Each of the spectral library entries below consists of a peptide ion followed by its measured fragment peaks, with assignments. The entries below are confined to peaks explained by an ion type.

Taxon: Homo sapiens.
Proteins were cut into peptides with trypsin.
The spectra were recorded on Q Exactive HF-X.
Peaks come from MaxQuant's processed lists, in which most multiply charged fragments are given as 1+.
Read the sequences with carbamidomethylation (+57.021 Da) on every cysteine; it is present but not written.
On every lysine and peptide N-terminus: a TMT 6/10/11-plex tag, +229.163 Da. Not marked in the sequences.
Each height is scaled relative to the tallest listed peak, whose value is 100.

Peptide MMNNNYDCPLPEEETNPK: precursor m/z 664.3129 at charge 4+
102.055|5 <immonium E>
104.053|3 <immonium M>
133.043|12 <immonium C(cam)>
136.076|37 <immonium Y>
183.149|15 <internal-PL-CO>
199.108|12 <internal-PE-CO>
211.144|5 <internal-PL>
216.098|3 <internal-TN>
227.103|25 <internal-PE>
230.170|15 <intact tag>
237.168|14 <y2^2>
241.082|4 <internal-EE-H2O>
259.093|4 <internal-EE>
276.065|8 <internal-DC>
279.098|3 <internal-YD>
333.216|3 <a1>
356.145|20 <internal-PEE>
361.211|20 <b1>
371.175|10 <internal-CPL>
373.118|2 <internal-DCP>
376.276|25 <y1>
473.330|100 <y2>
485.189|11 <internal-PEEE>
492.252|16 <b2>
586.236|3 <internal-PEEET>
587.373|10 <y3>
606.295|19 <b3>
688.421|9 <y4>
692.342|4 <a4>
700.277|2 <internal-PEEETN>
720.338|23 <b4>
806.388|5 <a5>
817.354|9 <b5-NH3>
817.462|4 <y5>
834.382|29 <b5>
946.506|4 <y6>
980.419|2 <b6-NH3>
997.445|10 <b6>
1095.446|11 <b7-NH3>
1112.472|15 <b7>
1154.588|7 <y8-H2O>
1172.601|16 <y8>
1244.508|3 <a8>
1255.474|5 <b8-NH3>
1272.503|5 <b8>
How sure: 0.99

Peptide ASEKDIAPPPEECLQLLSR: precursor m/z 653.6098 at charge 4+
101.071|9 <immonium Q>
102.055|7 <immonium E>
133.043|5 <immonium C(cam)>
175.119|14 <y1>
230.170|50 <intact tag>
262.151|5 <y2>
365.238|9 <y6^2>
375.235|4 <y3>
421.208|6 <internal-PPPE>
488.318|9 <y4>
616.377|11 <y5>
729.462|6 <y6>
889.491|7 <y7>
989.566|66 <b5>
1018.531|6 <y8>
1102.651|34 <b6>
1145.694|11 <a7>
1155.685|8 <b7-H2O>
1173.688|100 <b7>
1244.629|10 <y10>
1270.741|8 <b8>
1341.681|8 <y11>
How sure: 0.99